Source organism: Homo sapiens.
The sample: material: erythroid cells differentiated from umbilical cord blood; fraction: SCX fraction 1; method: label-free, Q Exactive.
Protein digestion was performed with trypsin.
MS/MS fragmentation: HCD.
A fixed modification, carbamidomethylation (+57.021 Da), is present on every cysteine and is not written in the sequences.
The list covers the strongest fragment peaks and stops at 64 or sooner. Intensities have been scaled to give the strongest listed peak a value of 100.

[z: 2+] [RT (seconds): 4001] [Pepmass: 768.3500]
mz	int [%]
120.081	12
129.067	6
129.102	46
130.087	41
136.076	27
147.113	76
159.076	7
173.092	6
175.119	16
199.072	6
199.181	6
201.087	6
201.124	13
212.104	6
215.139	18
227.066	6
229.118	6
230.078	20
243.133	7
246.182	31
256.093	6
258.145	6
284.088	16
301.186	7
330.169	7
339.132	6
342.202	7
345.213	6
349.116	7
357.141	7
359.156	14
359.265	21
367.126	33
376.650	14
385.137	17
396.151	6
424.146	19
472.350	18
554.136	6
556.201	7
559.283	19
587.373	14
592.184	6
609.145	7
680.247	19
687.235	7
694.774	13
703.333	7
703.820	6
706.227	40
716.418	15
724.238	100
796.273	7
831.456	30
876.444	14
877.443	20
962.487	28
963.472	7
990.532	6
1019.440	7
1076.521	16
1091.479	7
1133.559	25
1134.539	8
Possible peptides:
1. EN[+0.9840]GTGNMDEDLLVK: 99%
Modified residues: deamidation on N2 | Elemental formula: C62H102N16O27S | Intensity explained: 39% | From protein: Condensin-2 complex subunit D3 (NCAPD3, P42695) | Precursor neutral mass: 1534.685 Da
Identified fragments: y1-H2O = 129.102; y1-NH3 = 130.087; y1 = 147.113; b2-H2O = 227.066; y2 = 246.182; b3-H2O = 284.088; internal-DLL = 342.202; y3 = 359.265; b4-H2O = 385.137; y4 = 472.350; b6-H2O = 556.201; y5 = 587.373; b7-H2O = 687.235; y13++ = 703.820; y6 = 716.418; y8 = 962.487; y9 = 1076.521; y10 = 1133.559